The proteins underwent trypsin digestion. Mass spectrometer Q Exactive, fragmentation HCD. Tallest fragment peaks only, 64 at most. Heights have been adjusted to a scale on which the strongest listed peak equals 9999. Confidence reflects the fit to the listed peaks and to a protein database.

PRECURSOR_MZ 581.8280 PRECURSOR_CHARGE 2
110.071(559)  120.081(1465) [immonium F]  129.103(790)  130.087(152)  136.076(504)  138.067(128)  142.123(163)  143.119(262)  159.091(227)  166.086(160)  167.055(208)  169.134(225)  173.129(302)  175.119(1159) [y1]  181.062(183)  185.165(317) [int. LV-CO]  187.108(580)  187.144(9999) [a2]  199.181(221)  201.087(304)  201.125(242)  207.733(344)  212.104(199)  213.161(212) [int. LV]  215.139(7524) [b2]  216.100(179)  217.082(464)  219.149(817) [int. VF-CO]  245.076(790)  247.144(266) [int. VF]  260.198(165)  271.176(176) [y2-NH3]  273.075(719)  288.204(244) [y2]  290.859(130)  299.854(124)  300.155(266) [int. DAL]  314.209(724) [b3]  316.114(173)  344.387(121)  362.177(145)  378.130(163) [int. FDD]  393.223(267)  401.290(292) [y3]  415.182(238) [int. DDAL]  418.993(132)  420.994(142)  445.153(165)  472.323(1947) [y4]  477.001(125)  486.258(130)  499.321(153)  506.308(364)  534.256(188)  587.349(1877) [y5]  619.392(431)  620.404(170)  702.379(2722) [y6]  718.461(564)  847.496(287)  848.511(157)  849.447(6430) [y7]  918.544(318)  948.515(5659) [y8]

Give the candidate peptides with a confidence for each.
TLVFDDALIR
Match probability: 0.99
Next best: nothing close

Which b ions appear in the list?
b2 and b3.

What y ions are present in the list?
y1, y2, y3, y4, y5, y6, y7 and y8.

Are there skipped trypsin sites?
The peptide contains none.